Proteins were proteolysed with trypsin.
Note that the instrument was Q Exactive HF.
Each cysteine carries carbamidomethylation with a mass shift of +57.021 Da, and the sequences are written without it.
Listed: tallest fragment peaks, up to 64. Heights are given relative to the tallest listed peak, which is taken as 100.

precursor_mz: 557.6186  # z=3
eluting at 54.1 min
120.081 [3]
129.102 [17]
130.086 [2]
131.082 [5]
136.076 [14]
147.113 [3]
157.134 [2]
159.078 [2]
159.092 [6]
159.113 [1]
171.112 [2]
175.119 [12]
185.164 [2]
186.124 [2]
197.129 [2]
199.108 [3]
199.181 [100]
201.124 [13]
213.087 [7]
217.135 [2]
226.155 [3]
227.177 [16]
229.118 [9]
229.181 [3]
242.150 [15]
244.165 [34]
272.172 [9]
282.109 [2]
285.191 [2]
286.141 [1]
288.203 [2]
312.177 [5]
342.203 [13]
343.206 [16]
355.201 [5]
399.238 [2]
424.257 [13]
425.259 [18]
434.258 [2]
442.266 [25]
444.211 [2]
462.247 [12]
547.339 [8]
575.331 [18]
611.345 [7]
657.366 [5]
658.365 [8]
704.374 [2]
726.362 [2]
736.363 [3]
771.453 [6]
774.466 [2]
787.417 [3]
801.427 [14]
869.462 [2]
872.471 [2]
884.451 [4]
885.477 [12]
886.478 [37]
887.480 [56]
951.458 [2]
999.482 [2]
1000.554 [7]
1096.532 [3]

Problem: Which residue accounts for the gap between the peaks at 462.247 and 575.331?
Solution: A residue mass of 113.084, that of leucine or isoleucine (L/I), matches the observed gap of 113.084.

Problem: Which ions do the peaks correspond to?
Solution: 120.08 Imm-F | 159.09 Imm-W | 175.12 y1 | 312.18 y2 | 425.26 y3 | 462.25 b4 | 547.34 a5 | 575.33 b5 | 611.35 y4 | 726.36 y5 | 787.42 b7 | 884.45 y7 | 999.48 y8 | 1096.53 y9

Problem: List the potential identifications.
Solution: RFSALPDSADWLHR, probability 0.99